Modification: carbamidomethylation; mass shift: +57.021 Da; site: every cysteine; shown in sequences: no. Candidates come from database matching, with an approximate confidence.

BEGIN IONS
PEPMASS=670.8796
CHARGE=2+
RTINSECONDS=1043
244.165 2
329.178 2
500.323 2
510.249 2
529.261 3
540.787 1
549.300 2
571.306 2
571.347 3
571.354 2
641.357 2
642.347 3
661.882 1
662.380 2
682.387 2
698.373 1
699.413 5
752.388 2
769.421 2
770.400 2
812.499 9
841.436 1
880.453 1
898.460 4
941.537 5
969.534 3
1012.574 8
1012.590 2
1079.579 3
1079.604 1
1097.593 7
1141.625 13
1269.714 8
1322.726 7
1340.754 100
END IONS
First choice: AKEAELQAKQPK (high)
Modified residues: none
Chemical formula: C58H101N17O19
Precursor error: -1.0 ppm
Bonds covered: 10 of 11
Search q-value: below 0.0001
Observed mass: 1339.745 Da
Order not fixed by the main ion series: P11-K12
Annotation: y2 244.165, b3 329.178, y4 500.323, b5 529.261, b10-NH3++ 540.787, b10++ 549.300, y10++ 571.306, y5 571.354, b6 642.347, parent-H2O++ 661.882, parent-H2O++ 13C 662.380, y6-NH3 682.387, y6 699.413, b7-H2O 752.388, b7 770.400, y7 812.499, b8 841.436, y8 941.537, b9 969.534, y9 1012.574, b10-H2O 1079.579, b10 1097.593, y10 1141.625, y11 1269.714, parent 1340.754

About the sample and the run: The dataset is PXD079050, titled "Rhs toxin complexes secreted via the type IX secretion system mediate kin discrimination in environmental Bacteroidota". organism=Chryseobacterium nematophagum. Sample details: material: culture supernatant (secreted proteins); genotype: wild type; time: overnight culture; extract: TCA precipitation. Protein digestion was performed with trypsin. Acquisition instrument: timsTOF HT.